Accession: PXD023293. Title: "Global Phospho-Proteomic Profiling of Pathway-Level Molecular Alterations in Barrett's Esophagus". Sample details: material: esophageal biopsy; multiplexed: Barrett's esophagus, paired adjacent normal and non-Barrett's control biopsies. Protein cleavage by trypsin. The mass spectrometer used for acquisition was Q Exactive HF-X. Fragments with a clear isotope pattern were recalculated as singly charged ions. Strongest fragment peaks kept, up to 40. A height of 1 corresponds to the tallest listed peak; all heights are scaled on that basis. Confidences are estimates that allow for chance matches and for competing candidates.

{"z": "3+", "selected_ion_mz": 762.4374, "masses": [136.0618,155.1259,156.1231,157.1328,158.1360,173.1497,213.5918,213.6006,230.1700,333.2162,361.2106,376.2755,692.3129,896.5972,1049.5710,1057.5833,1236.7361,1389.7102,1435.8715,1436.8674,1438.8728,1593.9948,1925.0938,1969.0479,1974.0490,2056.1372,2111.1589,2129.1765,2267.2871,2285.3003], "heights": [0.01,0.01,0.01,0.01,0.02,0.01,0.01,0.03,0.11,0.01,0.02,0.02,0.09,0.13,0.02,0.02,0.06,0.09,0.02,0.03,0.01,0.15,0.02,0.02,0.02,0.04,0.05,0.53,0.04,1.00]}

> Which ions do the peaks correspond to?
230.1700 whole tag | 333.2162 a1 | 361.2106 b1 | 376.2755 y1 | 692.3129 b4 | 896.5972 y3 | 1049.5710 b5 | 1236.7361 y6 | 1389.7102 b8 | 1593.9948 y7 | 1925.0938 y10 | 2285.3003 p

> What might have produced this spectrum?
(+229.16)-MSEDK(+229.16)PQDYK(+229.16)K(+229.16)
Probability correct: 99%
Not ruled out: none found

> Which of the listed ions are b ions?
b1, b4, b5 and b8.

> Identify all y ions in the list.
y1, y3, y6, y7 and y10.